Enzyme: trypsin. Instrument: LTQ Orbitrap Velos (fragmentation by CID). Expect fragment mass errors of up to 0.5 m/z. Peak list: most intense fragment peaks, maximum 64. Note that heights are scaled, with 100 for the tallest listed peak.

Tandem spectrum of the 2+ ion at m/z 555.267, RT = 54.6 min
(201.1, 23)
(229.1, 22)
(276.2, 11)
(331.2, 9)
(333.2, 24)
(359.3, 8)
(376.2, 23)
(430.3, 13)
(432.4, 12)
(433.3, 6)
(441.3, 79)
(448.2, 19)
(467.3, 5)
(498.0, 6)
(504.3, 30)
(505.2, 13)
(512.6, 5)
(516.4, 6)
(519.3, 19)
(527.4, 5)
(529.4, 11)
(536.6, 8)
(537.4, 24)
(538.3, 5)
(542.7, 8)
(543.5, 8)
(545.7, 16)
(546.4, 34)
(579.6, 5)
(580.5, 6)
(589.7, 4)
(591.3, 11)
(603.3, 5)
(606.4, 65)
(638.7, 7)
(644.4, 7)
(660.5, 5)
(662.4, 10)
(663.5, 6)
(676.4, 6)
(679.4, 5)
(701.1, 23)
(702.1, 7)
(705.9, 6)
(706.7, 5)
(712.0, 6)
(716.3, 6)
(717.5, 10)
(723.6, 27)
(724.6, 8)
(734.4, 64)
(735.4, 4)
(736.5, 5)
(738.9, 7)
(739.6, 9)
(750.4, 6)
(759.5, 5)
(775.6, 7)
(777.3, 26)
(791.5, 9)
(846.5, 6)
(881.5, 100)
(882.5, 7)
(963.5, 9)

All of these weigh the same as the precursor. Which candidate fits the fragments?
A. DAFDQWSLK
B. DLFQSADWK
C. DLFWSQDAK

DLFQSADWK, choice B. Matched b and y ions stand at 3 for A, 15 for B and 9 for C.

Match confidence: firm
Explained peaks: y2 (333.2); y3 (448.2); y4 (519.3); y5 (606.4); y6 (734.4); y7 (881.5); y7(2+) (441.3); b2 (229.1); b3 (376.2); b4 (504.3); b5 (591.3); b6 (662.4); b7 (777.3); b8 (963.5); y3-18 (430.3); y6-18 (716.3); y6-17 (717.5); y7-18(2+) (432.4); b6-18 (644.4); b7-18 (759.5); a2 (201.1); precursor-18(2+) (546.4); b4 M+1 (505.2); y6 M+1 (735.4); y7 M+1 (882.5)